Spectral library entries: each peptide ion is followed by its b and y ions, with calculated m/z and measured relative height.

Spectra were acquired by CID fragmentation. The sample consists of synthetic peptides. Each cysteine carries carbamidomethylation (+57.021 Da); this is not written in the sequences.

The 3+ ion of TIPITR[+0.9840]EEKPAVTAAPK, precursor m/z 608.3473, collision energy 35
215.139 <4%> [b2]
377.727 <1%> [y8^2]
535.298 <1%> [b9^2]
754.446 <2%> [y8]
804.951 <100%> [y15^2]

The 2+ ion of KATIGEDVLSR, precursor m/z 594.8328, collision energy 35
175.119 <1%> [y1]
200.139 <8%> [b2]
262.151 <5%> [y2]
301.187 <3%> [b3]
358.185 <2%> [b7^2]
375.235 <6%> [y3]
414.271 <7%> [b4]
444.743 <2%> [y8^2]
471.293 <2%> [b5]
474.303 <42%> [y4]
530.785 <2%> [y10^2]
589.330 <3%> [y5]
600.335 <3%> [b6]
715.362 <20%> [b7]
718.373 <12%> [y6]
775.394 <100%> [y7]
814.430 <3%> [b8]
888.479 <33%> [y8]
927.515 <5%> [b9]
989.526 <57%> [y9]
1014.547 <4%> [b10]
1060.563 <46%> [y10]

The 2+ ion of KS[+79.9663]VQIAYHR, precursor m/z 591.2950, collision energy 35
175.119 <13%> [y1]
262.117 <5%> [b4^2]
296.101 <5%> [b2]
312.178 <22%> [y2]
354.178 <2%> [b6^2]
394.214 <7%> [y6^2]
395.169 <4%> [b3]
443.748 <5%> [y7^2]
475.241 <44%> [y3]
504.239 <2%> [b8^2]
523.228 <4%> [b4]
527.247 <100%> [y8^2]
546.278 <57%> [y4]
636.312 <7%> [b5]
659.362 <19%> [y5]
707.349 <10%> [b6]
787.421 <26%> [y6]
870.412 <7%> [b7]
886.489 <56%> [y7]
1007.471 <11%> [b8]
1053.488 <12%> [y8]

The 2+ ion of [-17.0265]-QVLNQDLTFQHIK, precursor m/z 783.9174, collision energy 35
260.197 <9%> [y2]
324.192 <10%> [b3]
397.256 <29%> [y3]
438.235 <14%> [b4]
443.761 <2%> [y7^2]
501.274 <1%> [y8^2]
525.314 <24%> [y4]
565.304 <8%> [y9^2]
566.293 <48%> [b5]
622.325 <63%> [y10^2]
654.323 <3%> [b11^2]
672.383 <70%> [y5]
678.867 <55%> [y11^2]
681.320 <54%> [b6]
710.865 <2%> [b12^2]
728.401 <1%> [y12^2]
773.430 <79%> [y6]
794.404 <9%> [b7]
886.515 <87%> [y7]
895.452 <17%> [b8]
1001.541 <100%> [y8]
1042.520 <1%> [b9]
1129.600 <26%> [y9]
1243.643 <9%> [y10]
1307.638 <21%> [b11]
1420.722 <28%> [b12]

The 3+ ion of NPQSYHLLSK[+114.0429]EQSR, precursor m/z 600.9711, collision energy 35
175.119 <7%> [y1]
260.130 <4%> [y4^2]
262.151 <22%> [y2]
340.162 <11%> [b3]
364.162 <11%> [b6^2]
381.199 <11%> [y5^2]
390.210 <26%> [y3]
420.704 <11%> [b7^2]
424.715 <41%> [y6^2]
427.194 <7%> [b4]
477.246 <11%> [b8^2]
481.257 <15%> [y7^2]
519.252 <59%> [y4]
520.762 <15%> [b9^2]
537.799 <30%> [y8^2]
590.257 <7%> [b5]
606.328 <4%> [y9^2]
641.831 <11%> [b10^2]
687.860 <26%> [y10^2]
706.352 <22%> [b11^2]
727.316 <37%> [b6]
731.376 <100%> [y11^2]
761.390 <22%> [y5]
770.381 <19%> [b12^2]
795.405 <56%> [y12^2]
813.897 <19%> [b13^2]
840.400 <11%> [b7]
843.932 <26%> [y13^2]
848.422 <52%> [y6]
953.484 <7%> [b8]
961.506 <11%> [y7]
1040.516 <4%> [b9]

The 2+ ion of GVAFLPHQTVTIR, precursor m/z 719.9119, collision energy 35
228.134 <2%> [b3]
375.203 <6%> [b4]
389.251 <7%> [y3]
427.746 <5%> [y7^2]
476.256 <13%> [b9^2]
488.287 <10%> [b5]
532.814 <4%> [y9^2]
589.367 <5%> [y5]
606.348 <7%> [y10^2]
641.867 <7%> [y11^2]
850.457 <3%> [b8]
854.484 <3%> [y7]
951.537 <100%> [y8]
1050.573 <3%> [b10]
1064.621 <9%> [y9]
1211.690 <2%> [y10]
1264.705 <2%> [b12]

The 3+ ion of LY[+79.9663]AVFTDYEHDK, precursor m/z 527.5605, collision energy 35
200.103 <3%> [y3^2]
262.140 <28%> [y2]
346.156 <91%> [y5^2]
357.121 <54%> [b2]
399.199 <47%> [y3]
403.669 <45%> [y6^2]
428.158 <100%> [b3]
454.193 <60%> [y7^2]
527.227 <3%> [b4]
528.241 <1%> [y4]
577.262 <37%> [y9^2]
612.780 <50%> [y10^2]
660.271 <27%> [b10^2]
674.295 <71%> [b5]
691.305 <83%> [y5]
717.784 <64%> [b11^2]
734.295 <47%> [y11^2]
775.343 <8%> [b6]
806.332 <77%> [y6]
890.370 <44%> [b7]
907.379 <35%> [y7]
1053.433 <2%> [b8]
1054.448 <9%> [y8]
1153.516 <1%> [y9]
1182.475 <2%> [b9]